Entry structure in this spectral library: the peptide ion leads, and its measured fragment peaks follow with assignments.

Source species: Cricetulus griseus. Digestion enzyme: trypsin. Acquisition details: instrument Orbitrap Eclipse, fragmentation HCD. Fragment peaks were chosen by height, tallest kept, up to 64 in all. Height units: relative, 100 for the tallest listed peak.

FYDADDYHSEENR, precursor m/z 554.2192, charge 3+
  159.076/17 [internal DA-CO]
  171.149/49
  173.128/23
  175.119/37 [y1]
  187.071/16 [internal DA]
  199.144/13
  201.124/9
  216.098/16
  230.077/12
  235.145/23
  272.173/9
  274.186/11
  279.096/9 [internal YD]
  283.143/100 [a2]
  289.162/20 [y2]
  302.099/11 [internal DAD]
  303.177/49
  309.121/13
  311.140/10 [b2]
  327.129/24
  355.209/14
  380.157/10
  386.170/28 [y6^2+]
  390.728/9
  398.166/23 [a3]
  411.246/31
  417.125/14 [internal DADD]
  418.202/19 [y3]
  467.703/20 [y7^2+]
  524.331/18
  525.219/19 [y8^2+]
  526.315/11
  537.261/11
  544.782/27
  545.282/46
  547.247/11 [y4]
  565.275/11
  582.724/20 [y9^2+]
  583.234/13
  587.271/12
  618.247/37 [y10^2+]
  634.277/69 [y5]
  637.792/13
  638.379/24
  666.758/22 [y11-H2O^2+]
  675.761/100 [y11^2+]
  680.304/11
  683.382/14
  709.407/50
  709.867/15
  723.810/31
  724.321/9
  729.386/9
  757.295/43 [y12^2+]
  771.333/45 [y6]
  780.448/18
  780.840/10
  844.384/28
  908.434/54
  923.385/54
  934.406/16 [y7]
  1007.474/12
  1036.462/24
  1049.419/9 [y8]
Chance of being right: 99%

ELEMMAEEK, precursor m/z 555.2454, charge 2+
  120.080/45
  129.102/29 [y1-H2O]
  130.086/11 [y1-NH3]
  136.076/14
  147.112/21 [y1]
  155.081/9
  157.097/9
  169.133/28
  175.118/9
  185.091/9
  197.103/59
  197.128/49
  207.112/9
  214.129/38
  215.138/60 [a2]
  217.137/7
  223.155/7
  225.122/20 [b2-H2O]
  243.134/12 [b2]
  251.151/6
  258.144/16 [y2-H2O]
  276.155/19 [y2]
  354.165/33 [b3-H2O]
  387.186/13 [y3-H2O]
  405.197/10 [y3]
  450.210/9
  476.234/41 [y4]
  483.585/8
  483.918/10
  484.254/8
  485.206/10 [b4-H2O]
  499.286/29
  500.950/7
  501.288/15
  501.617/7
  516.288/13
  516.620/15
  516.952/10
  525.602/10
  525.931/9
  582.331/9
  607.275/47 [y5]
  614.341/11
  626.814/19
  627.316/19
  633.330/8
  639.302/7
  667.361/8
  669.355/7
  676.349/10
  676.853/12
  702.850/8
  710.305/10
  716.370/8
  724.875/61
  725.375/100
  738.313/42 [y6]
  808.906/38
  809.408/53
  849.344/14 [y7-H2O]
  860.503/8
  867.354/45 [y7]
  894.456/7
  1003.473/7
Chance of being right: 99%